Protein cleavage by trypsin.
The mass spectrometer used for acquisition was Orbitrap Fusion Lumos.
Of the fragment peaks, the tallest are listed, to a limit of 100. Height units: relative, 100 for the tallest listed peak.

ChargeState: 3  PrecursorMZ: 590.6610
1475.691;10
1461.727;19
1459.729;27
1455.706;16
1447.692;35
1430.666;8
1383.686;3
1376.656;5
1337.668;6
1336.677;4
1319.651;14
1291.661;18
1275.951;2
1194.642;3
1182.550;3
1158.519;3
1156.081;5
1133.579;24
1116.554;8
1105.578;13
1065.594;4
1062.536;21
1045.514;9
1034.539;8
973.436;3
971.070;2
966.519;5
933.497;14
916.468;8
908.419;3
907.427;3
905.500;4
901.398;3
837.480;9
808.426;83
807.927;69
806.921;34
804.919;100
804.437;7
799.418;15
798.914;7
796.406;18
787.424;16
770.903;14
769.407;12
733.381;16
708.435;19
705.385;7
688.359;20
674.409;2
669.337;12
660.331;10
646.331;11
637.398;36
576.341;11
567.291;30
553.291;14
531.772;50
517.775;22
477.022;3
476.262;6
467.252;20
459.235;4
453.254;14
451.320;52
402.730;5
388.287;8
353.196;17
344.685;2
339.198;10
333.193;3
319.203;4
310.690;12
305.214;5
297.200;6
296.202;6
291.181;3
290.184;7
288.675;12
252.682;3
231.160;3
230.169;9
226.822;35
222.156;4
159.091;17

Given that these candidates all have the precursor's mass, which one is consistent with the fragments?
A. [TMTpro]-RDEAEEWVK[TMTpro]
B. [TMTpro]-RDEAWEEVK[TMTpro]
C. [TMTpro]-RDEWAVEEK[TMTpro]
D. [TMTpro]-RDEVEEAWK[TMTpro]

Answer: D

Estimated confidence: almost certain, 99%
Fragment ions: 451.320 is y1, 637.398 is y2, 319.203 is y2 2+, 708.435 is y3, 837.480 is y4, 966.519 is y5, 1065.594 is y6, 1194.642 is y7, 231.160 is b1 2+, 576.341 is b2, 288.675 is b2 2+, 705.385 is b3, 353.196 is b3 2+, 402.730 is b4 2+, 933.497 is b5, 467.252 is b5 2+, 1062.536 is b6, 531.772 is b6 2+, 1133.579 is b7, 567.291 is b7 2+, 1319.651 is b8, 660.331 is b8 2+, 310.690 is y2-NH3 2+, 646.331 is y8-H2O 2+, 688.359 is b3-NH3, 344.685 is b3-NH3 2+, 787.424 is b4-NH3, 916.468 is b5-NH3, 1045.514 is b6-NH3, 1116.554 is b7-NH3, 905.500 is a5, 1034.539 is a6, 1105.578 is a7, 1291.661 is a8, 159.091 is imm W, 305.214 is cleaved tag